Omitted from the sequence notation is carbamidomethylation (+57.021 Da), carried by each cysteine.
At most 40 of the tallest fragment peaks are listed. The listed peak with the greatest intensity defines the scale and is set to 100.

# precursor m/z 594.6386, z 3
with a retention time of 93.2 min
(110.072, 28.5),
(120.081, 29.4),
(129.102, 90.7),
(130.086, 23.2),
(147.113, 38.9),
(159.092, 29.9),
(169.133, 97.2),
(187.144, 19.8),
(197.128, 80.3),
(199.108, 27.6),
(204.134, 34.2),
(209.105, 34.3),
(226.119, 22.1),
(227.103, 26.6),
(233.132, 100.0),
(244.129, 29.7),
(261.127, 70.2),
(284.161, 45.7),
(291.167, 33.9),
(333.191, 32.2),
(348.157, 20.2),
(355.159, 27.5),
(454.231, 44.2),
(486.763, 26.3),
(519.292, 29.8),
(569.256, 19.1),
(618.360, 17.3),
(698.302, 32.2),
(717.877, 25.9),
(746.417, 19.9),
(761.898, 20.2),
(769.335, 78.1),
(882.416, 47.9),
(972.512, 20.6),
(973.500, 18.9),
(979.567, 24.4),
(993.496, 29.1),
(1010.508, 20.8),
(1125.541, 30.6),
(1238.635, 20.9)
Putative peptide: M[Oxidation]LSPVIDKLAEDYSGK [high]
Error: +1.3 ppm
Bond coverage: 13 of 15
Protein: Thioredoxin (trxA_2, A0AAI8QGS0)
Neutral mass: 1780.894 Da
Order taken from the database: M1-L2, P4-V5
Interpreted peaks:
- 129.102: y1-H2O
- 130.086: y1-NH3
- 147.113: y1
- 197.128: b2-CH4SO
- 204.134: y2
- 233.132: a2
- 261.127: b2
- 284.161: b3-CH4SO
- 291.167: y3
- 348.157: b3
- 454.231: y4
- 569.256: y5
- 698.302: y6
- 717.877: y13++
- 769.335: y7
- 882.416: y8
- 993.496: y9-NH3
- 1010.508: y9
- 1125.541: y10
- 1238.635: y11
Likely also present: KDDTSKTEVITLAPEQVSVWK, 4+, precursor 594.32. Ions: b2 244.129, y2 333.191, y4 519.292, y5 618.360, y6 746.417, y8 972.512

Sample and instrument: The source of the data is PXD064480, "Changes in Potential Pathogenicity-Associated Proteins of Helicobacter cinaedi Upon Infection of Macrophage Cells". The sample material stems from Helicobacter cinaedi CCUG 18818 = ATCC BAA-847. Proteome of Helicobacter cinaedi strain BAA-847 was profiled under standard culture conditions and after 24 h infection of M1-type macrophages derived from donor blood, to find proteins linked to pathogenicity and foam cell formation. Bacterial cells lysed in SDS/urea, reduced with DTT, alkylated with iodoacetamide, trypsin digested, StageTip desalted; nanoLC on 50 cm C18 column, Q Exactive HF-X DDA top-15 HCD; Mascot and X! Tandem search. Recorded for this sample: strain: ATCC BAA-847. Digest: trypsin.